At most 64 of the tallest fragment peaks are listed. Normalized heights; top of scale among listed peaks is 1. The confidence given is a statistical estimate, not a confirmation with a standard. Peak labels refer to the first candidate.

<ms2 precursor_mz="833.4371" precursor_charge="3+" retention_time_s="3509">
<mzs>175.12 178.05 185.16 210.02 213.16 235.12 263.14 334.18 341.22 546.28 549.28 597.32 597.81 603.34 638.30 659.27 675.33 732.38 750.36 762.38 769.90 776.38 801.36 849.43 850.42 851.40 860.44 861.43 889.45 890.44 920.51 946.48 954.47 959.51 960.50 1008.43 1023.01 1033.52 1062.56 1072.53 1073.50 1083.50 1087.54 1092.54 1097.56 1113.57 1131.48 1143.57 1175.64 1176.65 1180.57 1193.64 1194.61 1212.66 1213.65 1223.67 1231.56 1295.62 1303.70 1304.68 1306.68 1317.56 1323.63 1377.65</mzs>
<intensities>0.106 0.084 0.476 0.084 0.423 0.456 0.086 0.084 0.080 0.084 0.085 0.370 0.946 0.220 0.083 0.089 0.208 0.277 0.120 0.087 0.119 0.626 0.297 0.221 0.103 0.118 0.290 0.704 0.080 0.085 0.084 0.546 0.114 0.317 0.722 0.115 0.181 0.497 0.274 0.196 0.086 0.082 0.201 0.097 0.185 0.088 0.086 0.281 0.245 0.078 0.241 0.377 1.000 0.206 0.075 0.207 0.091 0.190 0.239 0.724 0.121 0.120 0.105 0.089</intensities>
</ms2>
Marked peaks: 175.12 -> y1, 603.34 -> y5, 732.38 -> y6, 861.43 -> y7, 960.50 -> y8, 1097.56 -> y9, 549.28 -> y9²⁺, 1194.61 -> y10, 597.81 -> y10²⁺, 1323.63 -> y11, 776.38 -> y13²⁺, 890.44 -> y15²⁺, 954.47 -> y16²⁺, 1023.01 -> y17²⁺, 1143.57 -> y20²⁺, 213.16 -> b2, 1062.56 -> b10, 1175.64 -> b11, 1304.68 -> b12, 769.90 -> b14²⁺, 185.16 -> a2, 235.12 -> int(PH)
Candidates, best first:
#1 VILGAHQEVN(deam)LEPHVQ(deam)EIEVSR: fair
#2 VILGAHQ(deam)EVNLEPHVQ(deam)EIEVSR: speculative
The site of the modification is ambiguous.
Observed mass: 2497.289 Da

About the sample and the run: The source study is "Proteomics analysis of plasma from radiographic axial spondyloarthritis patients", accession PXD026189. Organism of origin: Homo sapiens. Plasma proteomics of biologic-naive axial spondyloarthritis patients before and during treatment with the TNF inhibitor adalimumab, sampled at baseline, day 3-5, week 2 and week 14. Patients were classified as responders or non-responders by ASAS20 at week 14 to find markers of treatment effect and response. Recorded for this sample: material: depleted plasma; treatment: adalimumab; clinical group: axial spondyloarthritis, responder. Proteins were cut into peptides with trypsin. MS instrument: Q Exactive HF.